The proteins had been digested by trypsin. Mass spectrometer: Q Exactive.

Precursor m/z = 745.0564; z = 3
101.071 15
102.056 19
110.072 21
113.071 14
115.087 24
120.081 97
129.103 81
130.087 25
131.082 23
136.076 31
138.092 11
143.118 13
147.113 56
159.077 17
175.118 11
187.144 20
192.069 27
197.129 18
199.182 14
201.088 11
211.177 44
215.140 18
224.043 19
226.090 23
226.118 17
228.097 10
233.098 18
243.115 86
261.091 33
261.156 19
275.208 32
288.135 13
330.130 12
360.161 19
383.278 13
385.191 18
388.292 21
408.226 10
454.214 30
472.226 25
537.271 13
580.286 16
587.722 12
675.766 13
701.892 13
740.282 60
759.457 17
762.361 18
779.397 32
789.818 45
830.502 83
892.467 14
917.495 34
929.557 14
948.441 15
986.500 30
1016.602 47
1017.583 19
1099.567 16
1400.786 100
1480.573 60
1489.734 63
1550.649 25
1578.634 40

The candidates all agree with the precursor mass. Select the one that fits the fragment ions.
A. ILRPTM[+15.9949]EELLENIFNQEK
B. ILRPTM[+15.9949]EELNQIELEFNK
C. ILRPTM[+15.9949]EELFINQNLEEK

ILRPTM[+15.9949]EELNQIELEFNK, choice B. Matched b and y ion counts: 5 for A, 8 for B and 4 for C.

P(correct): 0.99
Ion assignments: 101.071 immonium Q | 102.056 immonium E | 120.081 immonium F | 129.103 y1-18 | 130.087 y1-17 | 131.082 y2(2+) | 147.113 y1 | 199.182 a2 | 261.156 y2 | 383.278 b3 | 408.226 y3 | 537.271 y4 | 762.361 y6-17 | 779.397 y6 | 986.500 b8